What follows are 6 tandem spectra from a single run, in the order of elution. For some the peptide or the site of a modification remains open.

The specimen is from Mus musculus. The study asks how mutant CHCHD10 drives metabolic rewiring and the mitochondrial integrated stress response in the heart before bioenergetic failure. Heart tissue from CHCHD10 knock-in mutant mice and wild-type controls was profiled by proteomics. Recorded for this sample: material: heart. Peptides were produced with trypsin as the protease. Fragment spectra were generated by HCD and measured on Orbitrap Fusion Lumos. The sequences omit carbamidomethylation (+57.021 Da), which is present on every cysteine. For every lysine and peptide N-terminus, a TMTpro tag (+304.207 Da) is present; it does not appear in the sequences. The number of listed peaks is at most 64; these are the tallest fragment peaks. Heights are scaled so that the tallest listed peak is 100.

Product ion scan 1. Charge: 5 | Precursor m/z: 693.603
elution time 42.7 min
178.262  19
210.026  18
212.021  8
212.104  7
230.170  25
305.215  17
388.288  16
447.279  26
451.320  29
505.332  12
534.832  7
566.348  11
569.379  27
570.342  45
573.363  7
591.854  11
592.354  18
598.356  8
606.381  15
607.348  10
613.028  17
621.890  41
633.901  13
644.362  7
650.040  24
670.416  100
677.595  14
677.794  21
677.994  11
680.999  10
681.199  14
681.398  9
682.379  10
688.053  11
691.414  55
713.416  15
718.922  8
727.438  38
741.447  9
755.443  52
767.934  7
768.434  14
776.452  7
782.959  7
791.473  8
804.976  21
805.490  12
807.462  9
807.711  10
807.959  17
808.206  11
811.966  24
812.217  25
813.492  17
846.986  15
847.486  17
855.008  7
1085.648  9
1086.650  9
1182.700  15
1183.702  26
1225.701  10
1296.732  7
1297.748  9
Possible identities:
* TVTIKEDQVMQQNPPKFDK picked at isotope +1: 0.95
Mods: only the fixed ones; Matched intensity: 33%; Backbone bonds with an ion: 10 of 18; Source protein: Myosin-6 (Myh6, Q02566); Protein's organism: Mus musculus; Observed mass: 3462.979 Da (M+1 peak); Order not shown by the fragments: T1-V2, I4-Q11
Ions assigned: 451.320 = y1; 566.348 = y2; 713.416 = y3; 573.363 = y4^2+; 621.890 = y5^2+; 670.416 = y6^2+; 447.279 = y6^3+; 727.438 = y7^2+; 791.473 = y8^2+; 505.332 = b2; 606.381 = b3; 718.922 = y7-17^2+; 782.959 = y8-17^2+; 846.986 = y9-17^2+; 305.215 = intact tag; 847.486 = y9-17^2+ M+1

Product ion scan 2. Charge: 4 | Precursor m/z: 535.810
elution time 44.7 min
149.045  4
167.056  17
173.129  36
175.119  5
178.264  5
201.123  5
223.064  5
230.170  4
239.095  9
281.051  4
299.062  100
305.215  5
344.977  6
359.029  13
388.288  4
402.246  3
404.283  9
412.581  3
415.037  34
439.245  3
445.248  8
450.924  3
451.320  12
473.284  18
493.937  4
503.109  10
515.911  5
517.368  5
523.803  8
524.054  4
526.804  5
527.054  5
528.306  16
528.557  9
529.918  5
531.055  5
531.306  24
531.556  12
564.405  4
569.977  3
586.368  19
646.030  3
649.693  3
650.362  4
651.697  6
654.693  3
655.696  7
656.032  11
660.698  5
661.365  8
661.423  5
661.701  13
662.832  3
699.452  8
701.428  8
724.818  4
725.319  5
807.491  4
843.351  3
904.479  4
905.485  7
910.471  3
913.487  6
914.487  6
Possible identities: not identified
Observed mass: 2139.211 Da

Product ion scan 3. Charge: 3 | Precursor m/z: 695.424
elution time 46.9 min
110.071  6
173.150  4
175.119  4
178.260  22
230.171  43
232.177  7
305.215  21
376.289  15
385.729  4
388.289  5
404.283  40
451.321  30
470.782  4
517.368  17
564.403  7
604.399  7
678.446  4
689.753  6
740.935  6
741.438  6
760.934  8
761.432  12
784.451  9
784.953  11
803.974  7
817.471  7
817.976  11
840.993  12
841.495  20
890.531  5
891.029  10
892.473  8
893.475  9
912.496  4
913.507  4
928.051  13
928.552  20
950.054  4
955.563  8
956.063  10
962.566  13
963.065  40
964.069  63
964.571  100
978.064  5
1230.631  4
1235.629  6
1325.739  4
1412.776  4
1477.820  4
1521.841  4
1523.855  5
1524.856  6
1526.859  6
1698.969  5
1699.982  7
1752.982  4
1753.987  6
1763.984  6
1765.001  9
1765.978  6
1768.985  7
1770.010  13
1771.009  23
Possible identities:
* VLSGED[-18.0106]KSNIK: 0.45
* VLSGEDKS[-18.0106]NIK: 0.25
* VLSGE[-18.0106]DKSNIK: 0.20
The fragments leave the site open.
Observed mass: 2083.250 Da
Ions assigned (top candidate): 451.321 = y1; 564.403 = y2; 678.446 = y3; 740.935 = y8^2+; 784.451 = y9^2+; 840.993 = y10^2+; 404.283 = b1; 517.368 = b2; 604.399 = b3; 760.934 = b9^2+; 817.471 = b10^2+; 376.289 = a1; 689.753 = p-17^3+; 305.215 = intact tag; 741.438 = y8^2+ M+1; 761.432 = b9^2+ M+1; 784.953 = y9^2+ M+1; 817.976 = b10^2+ M+1; 841.495 = y10^2+ M+1

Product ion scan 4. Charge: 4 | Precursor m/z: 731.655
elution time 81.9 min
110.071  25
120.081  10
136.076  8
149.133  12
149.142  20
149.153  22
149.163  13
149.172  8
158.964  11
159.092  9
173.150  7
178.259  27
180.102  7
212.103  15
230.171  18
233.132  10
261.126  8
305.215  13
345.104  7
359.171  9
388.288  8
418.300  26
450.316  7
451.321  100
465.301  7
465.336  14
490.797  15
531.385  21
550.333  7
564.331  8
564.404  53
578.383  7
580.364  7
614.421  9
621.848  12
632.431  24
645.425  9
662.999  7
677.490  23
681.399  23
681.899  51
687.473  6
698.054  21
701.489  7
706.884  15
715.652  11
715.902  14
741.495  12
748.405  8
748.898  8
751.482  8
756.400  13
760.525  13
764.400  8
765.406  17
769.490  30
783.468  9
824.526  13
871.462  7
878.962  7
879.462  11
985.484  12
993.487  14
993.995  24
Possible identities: no reliable match
Observed mass: 2922.591 Da

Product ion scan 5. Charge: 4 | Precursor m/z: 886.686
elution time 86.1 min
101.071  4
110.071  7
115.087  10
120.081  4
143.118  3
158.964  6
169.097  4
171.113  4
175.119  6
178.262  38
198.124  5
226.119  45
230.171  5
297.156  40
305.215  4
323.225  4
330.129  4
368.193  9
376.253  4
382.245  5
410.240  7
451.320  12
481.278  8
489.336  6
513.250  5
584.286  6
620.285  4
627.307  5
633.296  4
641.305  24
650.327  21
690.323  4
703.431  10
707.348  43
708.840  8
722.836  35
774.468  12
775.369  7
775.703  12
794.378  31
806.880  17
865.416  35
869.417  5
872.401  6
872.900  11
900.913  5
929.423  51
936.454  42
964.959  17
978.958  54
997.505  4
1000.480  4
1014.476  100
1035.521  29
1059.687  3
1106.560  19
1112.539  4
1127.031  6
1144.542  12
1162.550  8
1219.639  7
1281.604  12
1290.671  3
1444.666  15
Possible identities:
* FCQEFQHYPAMGGVAPQALAVAASGPGSSFR picked at isotope +1: 0.98
Mods: only the fixed ones; Matched intensity: 80%; Backbone bonds with an ion: 20 of 30; Source protein: Pregnancy zone protein (Pzp, Q61838); Protein's organism: Mus musculus; Observed mass: 3542.715 Da (M+1 peak); Order not shown by the fragments: F1-E4, F5-Q6, P9-A10, P16-Q17, P26-F30
Ions assigned: 175.119 = y1; 650.327 = y6; 707.348 = y7; 794.378 = y8; 865.416 = y9; 936.454 = y10; 1035.521 = y11; 1106.560 = y12; 1219.639 = y13; 1290.671 = y14; 869.417 = b4; 1144.542 = b6; 1281.604 = b7; 641.305 = b7^2+; 1444.666 = b8; 722.836 = b8^2+; 806.880 = b10^2+; 872.401 = b11^2+; 900.913 = b12^2+; 929.423 = b13^2+; 978.958 = b14^2+; 1014.476 = b15^2+; 1127.031 = b17^2+; 1162.550 = b18^2+; 633.296 = y6-17; 690.323 = y7-17; 143.118 = int VA-28; 169.097 = int PA; 171.113 = int VA; 198.124 = int PQ-28; 226.119 = int PQ; 297.156 = int APQ; 368.193 = int APQA; 410.240 = int PQAL; 481.278 = int PQALA; 513.250 = int PAMGGV; 101.071 = immonium Q; 110.071 = immonium H; 120.081 = immonium F; 305.215 = intact tag; 872.900 = b11^2+ M+1

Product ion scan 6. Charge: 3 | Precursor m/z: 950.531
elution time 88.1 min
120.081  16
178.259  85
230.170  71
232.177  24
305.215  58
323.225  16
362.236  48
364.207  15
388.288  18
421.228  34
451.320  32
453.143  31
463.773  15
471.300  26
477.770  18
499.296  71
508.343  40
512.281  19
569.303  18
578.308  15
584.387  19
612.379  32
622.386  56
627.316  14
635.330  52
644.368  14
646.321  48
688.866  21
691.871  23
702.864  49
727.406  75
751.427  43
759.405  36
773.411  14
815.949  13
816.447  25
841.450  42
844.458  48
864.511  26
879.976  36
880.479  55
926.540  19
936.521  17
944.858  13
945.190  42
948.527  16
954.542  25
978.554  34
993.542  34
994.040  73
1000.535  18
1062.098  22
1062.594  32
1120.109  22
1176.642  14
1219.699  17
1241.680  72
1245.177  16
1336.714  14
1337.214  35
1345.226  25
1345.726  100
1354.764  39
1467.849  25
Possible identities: unidentified
Observed mass: 2848.571 Da